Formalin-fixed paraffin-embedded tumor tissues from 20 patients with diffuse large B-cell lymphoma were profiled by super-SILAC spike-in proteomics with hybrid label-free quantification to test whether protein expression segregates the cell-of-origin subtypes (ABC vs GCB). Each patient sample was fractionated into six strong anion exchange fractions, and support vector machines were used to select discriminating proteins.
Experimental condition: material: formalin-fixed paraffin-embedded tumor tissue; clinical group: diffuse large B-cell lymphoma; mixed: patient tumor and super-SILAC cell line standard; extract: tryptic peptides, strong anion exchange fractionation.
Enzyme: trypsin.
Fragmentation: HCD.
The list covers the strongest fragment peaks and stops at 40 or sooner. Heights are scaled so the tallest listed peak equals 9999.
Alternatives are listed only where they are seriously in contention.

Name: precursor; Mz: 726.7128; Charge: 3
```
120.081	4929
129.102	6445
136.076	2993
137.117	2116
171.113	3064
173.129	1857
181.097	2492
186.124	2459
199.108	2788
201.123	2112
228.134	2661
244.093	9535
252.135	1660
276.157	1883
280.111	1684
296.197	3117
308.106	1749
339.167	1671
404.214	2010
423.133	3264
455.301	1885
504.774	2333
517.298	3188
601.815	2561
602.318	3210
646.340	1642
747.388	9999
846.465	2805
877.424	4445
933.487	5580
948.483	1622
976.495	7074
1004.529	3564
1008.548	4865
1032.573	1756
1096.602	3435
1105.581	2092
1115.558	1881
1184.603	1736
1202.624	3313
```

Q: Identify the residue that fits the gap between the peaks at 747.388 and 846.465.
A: With a residue mass of 99.068, valine (V) matches the gap of 99.077.

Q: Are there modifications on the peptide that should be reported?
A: Reportable modification: yes; carbamidomethylation on C6.

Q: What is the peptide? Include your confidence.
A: GKLGVC(+57.02)FDVPTASVTEIQEK, confident, 99%

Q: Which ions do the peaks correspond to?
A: [(120.08, "immonium F"), (129.10, "y(1)-H2O"), (171.11, "internal-LG"), (173.13, "internal-VT-CO"), (181.10, "internal-PT-H2O"), (186.12, "b(2)"), (199.11, "internal-PT"), (201.12, "internal-VT"), (276.16, "y(2)"), (280.11, "internal-C(+57.02)F-CO"), (308.11, "internal-C(+57.02)F"), (404.21, "y(3)"), (423.13, "internal-C(+57.02)FD"), (455.30, "b(5)"), (517.30, "y(4)"), (601.82, "y(11)++"), (602.32, "y(11)++ 13C"), (646.34, "y(5)"), (747.39, "y(6)"), (846.47, "y(7)"), (877.42, "b(8)"), (933.49, "y(8)"), (976.50, "b(9)"), (1004.53, "y(9)"), (1105.58, "y(10)"), (1184.60, "y(11)-H2O"), (1202.62, "y(11)")]

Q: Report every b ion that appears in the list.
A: b2, b5, b8 and b9.